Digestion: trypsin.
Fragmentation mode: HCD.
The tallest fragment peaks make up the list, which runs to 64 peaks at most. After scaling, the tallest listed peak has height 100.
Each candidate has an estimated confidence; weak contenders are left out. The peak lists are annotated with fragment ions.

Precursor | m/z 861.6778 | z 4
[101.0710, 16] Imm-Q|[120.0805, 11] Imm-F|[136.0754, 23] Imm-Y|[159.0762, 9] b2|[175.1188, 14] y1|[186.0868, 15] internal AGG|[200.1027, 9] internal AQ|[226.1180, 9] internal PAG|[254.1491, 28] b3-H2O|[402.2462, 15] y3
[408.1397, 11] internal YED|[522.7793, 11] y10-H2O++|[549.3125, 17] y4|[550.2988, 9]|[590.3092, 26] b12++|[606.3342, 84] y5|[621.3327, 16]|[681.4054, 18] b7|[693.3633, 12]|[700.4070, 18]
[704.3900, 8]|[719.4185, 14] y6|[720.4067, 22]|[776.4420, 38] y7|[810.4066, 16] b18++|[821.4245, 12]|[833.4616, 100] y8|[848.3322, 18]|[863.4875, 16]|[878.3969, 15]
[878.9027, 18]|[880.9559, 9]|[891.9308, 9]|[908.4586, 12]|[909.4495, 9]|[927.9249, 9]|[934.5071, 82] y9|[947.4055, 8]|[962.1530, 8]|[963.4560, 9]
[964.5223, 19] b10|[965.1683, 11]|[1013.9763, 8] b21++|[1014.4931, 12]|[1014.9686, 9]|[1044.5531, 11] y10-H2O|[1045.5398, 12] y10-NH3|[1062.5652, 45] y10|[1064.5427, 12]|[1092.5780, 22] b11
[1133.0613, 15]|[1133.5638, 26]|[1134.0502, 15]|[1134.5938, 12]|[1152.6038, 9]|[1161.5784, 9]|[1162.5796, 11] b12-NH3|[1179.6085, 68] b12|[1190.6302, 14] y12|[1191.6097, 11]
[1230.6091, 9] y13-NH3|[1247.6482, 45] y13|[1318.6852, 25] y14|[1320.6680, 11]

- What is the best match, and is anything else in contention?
  GTLPGRVPADQSPAGSGAYEDVAGGAQTGGLGFNLR
P(correct): 0.99

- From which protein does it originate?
  Tyrosine-protein phosphatase non-receptor type 18 (PTPN18, Q99952), residues 408 to 443.

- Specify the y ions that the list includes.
  y1, y3, y4, y5, y6, y7, y8, y9, y10, y12, y13 and y14.

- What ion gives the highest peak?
  m/z 833.4616 is labelled y8, which refers to the last 8 residues (GGLGFNLR), charge 1+.

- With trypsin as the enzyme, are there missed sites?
  1, on the C-terminal side of R6.